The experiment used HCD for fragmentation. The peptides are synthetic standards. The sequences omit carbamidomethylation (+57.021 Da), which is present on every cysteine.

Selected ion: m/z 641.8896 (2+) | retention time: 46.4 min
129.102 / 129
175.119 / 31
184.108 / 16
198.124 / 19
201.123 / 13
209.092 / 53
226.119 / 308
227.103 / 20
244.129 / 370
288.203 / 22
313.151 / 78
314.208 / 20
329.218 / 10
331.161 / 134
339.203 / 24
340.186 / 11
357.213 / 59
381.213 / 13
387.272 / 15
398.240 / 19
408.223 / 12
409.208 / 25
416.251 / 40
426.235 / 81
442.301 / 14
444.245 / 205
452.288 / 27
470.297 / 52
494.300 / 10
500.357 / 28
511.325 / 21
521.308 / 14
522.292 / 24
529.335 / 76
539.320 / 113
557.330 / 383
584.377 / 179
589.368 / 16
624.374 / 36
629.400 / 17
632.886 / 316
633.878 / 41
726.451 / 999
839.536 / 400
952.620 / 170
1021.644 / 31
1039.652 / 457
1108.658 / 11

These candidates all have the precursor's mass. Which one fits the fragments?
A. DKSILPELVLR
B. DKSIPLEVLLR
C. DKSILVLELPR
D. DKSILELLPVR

A, sequence DKSILPELVLR.

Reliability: high
Identified fragments: 175.12 [y1+]; 201.12 [SI internal]; 226.12 [b2-H2O+]; 227.10 [b2-NH3+]; 244.13 [b2+]; 288.20 [y2+]; 313.15 [b3-H2O+]; 314.21 [SIL internal]; 329.22 [KSI internal]; 331.16 [b3+]; 340.19 [LPE internal]; 387.27 [y3+]; 416.25 [a4+]; 426.24 [b4-H2O+]; 442.30 [KSIL internal]; 444.25 [b4+]; 500.36 [y4+]; 511.33 [y9-H2O++]; 529.34 [a5+]; 539.32 [b5-H2O+]; 557.33 [b5+]; 584.38 [y10++]; 629.40 [y5+]; 632.89 [p-H2O++]; 726.45 [y6+]; 839.54 [y7+]; 952.62 [y8+]; 1021.64 [y9-H2O+]; 1039.65 [y9+]; 1108.66 [b10+]